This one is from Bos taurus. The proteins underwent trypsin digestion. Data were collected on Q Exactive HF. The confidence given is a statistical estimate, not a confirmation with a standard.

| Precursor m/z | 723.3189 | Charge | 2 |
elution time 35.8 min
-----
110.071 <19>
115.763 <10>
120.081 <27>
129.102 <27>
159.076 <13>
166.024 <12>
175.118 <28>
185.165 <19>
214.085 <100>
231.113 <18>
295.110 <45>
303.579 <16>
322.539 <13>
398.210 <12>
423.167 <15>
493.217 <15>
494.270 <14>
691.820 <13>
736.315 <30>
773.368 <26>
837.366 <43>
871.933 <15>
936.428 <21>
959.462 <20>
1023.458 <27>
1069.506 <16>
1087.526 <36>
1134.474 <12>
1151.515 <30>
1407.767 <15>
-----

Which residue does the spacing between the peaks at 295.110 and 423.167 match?
A residue mass of 128.059, that of glutamine (Q), matches the observed gap of 128.057.

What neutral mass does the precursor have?
A neutral mass of 1444.623 Da follows from (m/z − 1.00728) × 2.

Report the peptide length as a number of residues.
12 residues long.

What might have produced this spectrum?
  FM[Oxidation]QSVTGWNM[Oxidation]GR (prob. 99%)

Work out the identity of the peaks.
m/z 120.081: imm(F)
m/z 175.118: y1+
m/z 231.113: b2-CH4SO+
m/z 295.110: b2+
m/z 423.167: b3+
m/z 493.217: y4+
m/z 736.315: y6+
m/z 773.368: y7-CH4SO+
m/z 837.366: y7+
m/z 936.428: y8+
m/z 959.462: y9-CH4SO+
m/z 1023.458: y9+
m/z 1087.526: y10-CH4SO+
m/z 1151.515: y10+

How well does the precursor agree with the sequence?
The theoretical value, m/z 723.3187, yields a relative error of +0.3 ppm.